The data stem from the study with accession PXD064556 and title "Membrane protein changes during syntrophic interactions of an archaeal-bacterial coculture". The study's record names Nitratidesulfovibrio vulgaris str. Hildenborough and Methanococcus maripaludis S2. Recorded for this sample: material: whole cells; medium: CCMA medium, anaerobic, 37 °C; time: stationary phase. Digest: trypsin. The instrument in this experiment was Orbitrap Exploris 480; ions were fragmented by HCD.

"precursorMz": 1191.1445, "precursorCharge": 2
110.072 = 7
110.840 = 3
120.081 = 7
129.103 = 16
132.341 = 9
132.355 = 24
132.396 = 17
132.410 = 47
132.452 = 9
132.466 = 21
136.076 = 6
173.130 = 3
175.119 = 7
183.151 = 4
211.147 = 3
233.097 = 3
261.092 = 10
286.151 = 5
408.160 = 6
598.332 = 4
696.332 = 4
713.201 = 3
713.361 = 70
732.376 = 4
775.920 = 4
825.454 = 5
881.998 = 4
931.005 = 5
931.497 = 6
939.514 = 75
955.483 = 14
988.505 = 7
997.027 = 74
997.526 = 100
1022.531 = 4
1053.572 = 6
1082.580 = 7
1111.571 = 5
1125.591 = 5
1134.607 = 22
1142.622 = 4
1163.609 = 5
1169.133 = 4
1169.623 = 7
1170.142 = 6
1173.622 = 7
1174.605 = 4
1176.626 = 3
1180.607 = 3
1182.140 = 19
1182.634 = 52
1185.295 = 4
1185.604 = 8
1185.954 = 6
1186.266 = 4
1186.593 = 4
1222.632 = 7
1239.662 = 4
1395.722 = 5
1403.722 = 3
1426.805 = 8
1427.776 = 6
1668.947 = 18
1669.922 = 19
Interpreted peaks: 286.15 b2, 598.33 b5, 696.33 b6-NH3, 713.36 b6, 732.38 y7, 775.92 b13(2+), 825.45 b14(2+), 882.00 b15(2+), 931.01 b16-NH3(2+), 939.51 b16(2+), 955.48 b8, 988.51 b17-NH3(2+), 997.03 b17(2+), 997.53 b17(2+) iso1, 1053.57 b18(2+), 1111.57 b9, 1125.59 b20(2+), 1142.62 y11, 1182.14 precursor-H2O(2+), 1182.63 precursor-NH3(2+), 1222.63 b10-NH3, 1239.66 b10, 1426.81 y13, 1668.95 y15
Likeliest peptide: REQLADLERQPTLVLDDLGSL [99%]
Modifications: none
Formula: C102H173N29O36
Precursor mass error: +6.1 ppm
Intensity explained: 60%
Taxon: Nitratidesulfovibrio vulgaris
Measured neutral mass: 2380.274 Da